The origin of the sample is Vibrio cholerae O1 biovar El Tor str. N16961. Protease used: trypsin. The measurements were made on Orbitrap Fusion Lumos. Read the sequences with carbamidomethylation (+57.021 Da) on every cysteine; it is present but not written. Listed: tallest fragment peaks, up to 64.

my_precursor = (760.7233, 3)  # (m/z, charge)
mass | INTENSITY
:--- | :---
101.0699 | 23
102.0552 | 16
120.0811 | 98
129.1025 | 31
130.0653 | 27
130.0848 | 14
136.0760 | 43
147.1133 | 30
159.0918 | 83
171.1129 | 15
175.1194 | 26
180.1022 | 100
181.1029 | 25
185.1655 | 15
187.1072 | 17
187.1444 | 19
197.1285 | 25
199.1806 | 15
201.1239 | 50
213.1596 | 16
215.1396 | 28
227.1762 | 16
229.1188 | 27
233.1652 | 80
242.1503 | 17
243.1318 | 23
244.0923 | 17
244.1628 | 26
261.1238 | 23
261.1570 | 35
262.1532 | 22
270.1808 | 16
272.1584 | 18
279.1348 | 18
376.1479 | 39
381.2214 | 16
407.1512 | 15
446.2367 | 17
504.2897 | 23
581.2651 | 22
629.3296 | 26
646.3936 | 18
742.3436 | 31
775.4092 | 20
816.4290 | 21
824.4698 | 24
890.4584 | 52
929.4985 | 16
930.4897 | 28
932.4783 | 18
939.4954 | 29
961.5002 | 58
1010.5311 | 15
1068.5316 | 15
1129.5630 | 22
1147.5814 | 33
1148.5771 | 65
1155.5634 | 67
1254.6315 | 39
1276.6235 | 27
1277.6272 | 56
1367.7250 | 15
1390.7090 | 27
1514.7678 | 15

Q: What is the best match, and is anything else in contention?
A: {"LFDAGYVFIVSEDGTTIAHPK": "99%"}

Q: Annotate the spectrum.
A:
imm. E	102.0552
imm. F	120.0811
y1-H2O	129.1025
y1-NH3	130.0848
imm. Y	136.0760
y1	147.1133
a2	233.1652
int DAG	244.0923
y2	244.1628
b2	261.1570
y3	381.2214
y8	824.4698
y9	939.4954
y10	1068.5316
y11	1155.5634
y12	1254.6315
y13	1367.7250
y14	1514.7678